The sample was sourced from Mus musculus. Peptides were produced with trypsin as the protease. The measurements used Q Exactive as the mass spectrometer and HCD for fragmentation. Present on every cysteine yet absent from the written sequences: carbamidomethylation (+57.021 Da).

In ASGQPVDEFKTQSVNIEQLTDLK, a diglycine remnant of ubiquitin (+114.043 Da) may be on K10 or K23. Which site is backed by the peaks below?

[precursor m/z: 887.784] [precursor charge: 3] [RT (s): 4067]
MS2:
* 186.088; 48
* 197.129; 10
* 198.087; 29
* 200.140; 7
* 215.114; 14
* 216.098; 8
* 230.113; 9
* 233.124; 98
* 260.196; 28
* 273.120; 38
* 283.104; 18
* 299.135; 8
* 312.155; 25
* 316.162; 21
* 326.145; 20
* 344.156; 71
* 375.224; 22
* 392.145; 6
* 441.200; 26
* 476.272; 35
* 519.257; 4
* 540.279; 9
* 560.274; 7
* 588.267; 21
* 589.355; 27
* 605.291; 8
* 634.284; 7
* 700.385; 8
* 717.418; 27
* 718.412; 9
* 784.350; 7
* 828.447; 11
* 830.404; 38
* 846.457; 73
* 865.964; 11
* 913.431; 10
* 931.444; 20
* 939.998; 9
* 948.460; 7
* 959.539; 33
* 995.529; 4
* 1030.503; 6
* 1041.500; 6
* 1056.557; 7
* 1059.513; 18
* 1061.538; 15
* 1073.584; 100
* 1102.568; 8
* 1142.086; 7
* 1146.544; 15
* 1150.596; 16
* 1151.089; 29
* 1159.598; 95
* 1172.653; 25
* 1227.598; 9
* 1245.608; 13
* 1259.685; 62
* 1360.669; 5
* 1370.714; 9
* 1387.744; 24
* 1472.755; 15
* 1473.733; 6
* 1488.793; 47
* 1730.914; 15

site: K10 | peptide: ASGQPVDEFK[GG]TQSVNIEQLTDLK. A fit to y7 at 846.457, y11 at 1259.685 and y13 at 1488.793 is obtained with K10 and not with K23.

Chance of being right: 0.99
Marked peaks: y2 (260.20), y3 (375.22), y4 (476.27), y5 (589.36), y6 (717.42), y7 (846.46), y8 (959.54), y9 (1073.58), y10 (1172.65), y11 (1259.69), y12 (1387.74), y13 (1488.79), y14 2+ (865.96), y17 2+ (1061.54), y19 2+ (1159.60), b3 (216.10), b4 (344.16), b6 (540.28), b8 (784.35), y6-NH3 (700.39), y7-H2O (828.45), y9-NH3 (1056.56), y12-NH3 (1370.71), y18-NH3 2+ (1102.57), y19-H2O 2+ (1150.60), y19-NH3 2+ (1151.09), b3-H2O (198.09), b4-H2O (326.15), a4 (316.16), GQ internal (186.09), PV internal (197.13), TQ internal (230.11), SGQ internal (273.12), PVD internal (312.16), DEF internal (392.15), PVDE internal (441.20), EFK[GG] internal (519.26), PVDEF internal (588.27), DEFK[GG] internal (634.28), PVDEFK[GG] internal (830.40)